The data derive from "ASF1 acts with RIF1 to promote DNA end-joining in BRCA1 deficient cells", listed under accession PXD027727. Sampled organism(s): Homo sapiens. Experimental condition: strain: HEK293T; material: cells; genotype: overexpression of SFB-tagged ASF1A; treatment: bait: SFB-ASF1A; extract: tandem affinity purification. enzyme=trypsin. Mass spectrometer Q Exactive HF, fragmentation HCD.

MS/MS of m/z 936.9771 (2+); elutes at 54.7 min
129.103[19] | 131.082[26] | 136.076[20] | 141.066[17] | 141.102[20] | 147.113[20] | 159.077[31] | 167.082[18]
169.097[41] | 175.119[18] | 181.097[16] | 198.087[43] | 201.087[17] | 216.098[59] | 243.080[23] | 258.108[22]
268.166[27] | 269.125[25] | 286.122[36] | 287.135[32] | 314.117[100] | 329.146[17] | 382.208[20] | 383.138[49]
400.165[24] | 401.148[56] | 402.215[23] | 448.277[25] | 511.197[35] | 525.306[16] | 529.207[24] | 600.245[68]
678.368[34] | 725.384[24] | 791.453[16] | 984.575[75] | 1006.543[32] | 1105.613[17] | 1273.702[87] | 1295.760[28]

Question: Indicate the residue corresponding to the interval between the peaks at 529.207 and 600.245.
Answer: A residue mass of 71.037, that of alanine (A), matches the observed gap of 71.038.

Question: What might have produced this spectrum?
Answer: {"[Gln->pyro-Glu]-QMASQAPAVNTLTESTLK": 0.99}

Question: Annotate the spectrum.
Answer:
  147.11 y1 +K
  448.28 y4 +STL
  678.37 y6 +TE
  791.45 y7 +L
  1006.54 y9 +NT
  1105.61 y10 +V
  1273.70 y12 +PA
  243.08 b2 +[Gln->pyro-Glu]-QM
  314.12 b3 +A
  401.15 b4 +S
  529.21 b5 +Q
  600.25 b6 +A
  129.10 y1-H2O
  383.14 b4-H2O
  511.20 b5-H2O
  286.12 a3
  131.08 AS-CO internal
  141.07 AS-H2O internal
  141.10 AP-CO internal
  159.08 AS internal
  169.10 AP internal
  198.09 SQ-H2O internal
  216.10 SQ internal
  268.17 PAV internal
  269.13 ASQ-H2O internal
  287.14 ASQ internal
  382.21 PAVN internal

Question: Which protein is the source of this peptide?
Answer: Nuclear pore complex protein Nup214 (NUP214, P35658), residues 1100 to 1117.

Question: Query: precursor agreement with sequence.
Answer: The m/z calculates to 936.9722, so the error is +5.2 ppm.

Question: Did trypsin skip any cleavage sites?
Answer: No missed sites.